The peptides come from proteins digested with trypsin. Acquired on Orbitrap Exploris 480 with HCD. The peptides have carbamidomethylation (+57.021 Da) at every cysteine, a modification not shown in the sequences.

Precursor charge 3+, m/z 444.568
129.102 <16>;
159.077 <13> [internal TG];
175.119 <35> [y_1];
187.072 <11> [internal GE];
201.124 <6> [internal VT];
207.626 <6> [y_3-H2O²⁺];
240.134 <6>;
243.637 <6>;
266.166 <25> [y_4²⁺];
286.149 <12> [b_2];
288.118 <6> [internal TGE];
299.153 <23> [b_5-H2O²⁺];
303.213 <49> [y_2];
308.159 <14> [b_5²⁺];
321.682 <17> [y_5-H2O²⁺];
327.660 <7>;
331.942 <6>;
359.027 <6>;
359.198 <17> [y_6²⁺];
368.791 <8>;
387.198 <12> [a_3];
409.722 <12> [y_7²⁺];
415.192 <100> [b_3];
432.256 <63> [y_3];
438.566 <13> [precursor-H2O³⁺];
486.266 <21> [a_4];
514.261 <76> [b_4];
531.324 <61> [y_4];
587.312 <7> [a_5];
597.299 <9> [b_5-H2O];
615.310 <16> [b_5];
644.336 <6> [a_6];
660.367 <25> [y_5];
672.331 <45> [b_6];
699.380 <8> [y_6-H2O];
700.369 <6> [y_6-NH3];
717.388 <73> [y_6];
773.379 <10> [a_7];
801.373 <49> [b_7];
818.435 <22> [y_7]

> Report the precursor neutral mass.
With 1.00728 as the proton mass, (m/z − 1.00728) × 3 = 1330.682 Da.

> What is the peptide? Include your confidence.
REEVTGEVEKR
Conf.: very high
Competing matches: none in contention

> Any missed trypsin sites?
2; cleavage was missed after R1 and K10.

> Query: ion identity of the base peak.
The peak at m/z 415.192 comes from b_3, that is, the first 3 residues (REE), charge 1+.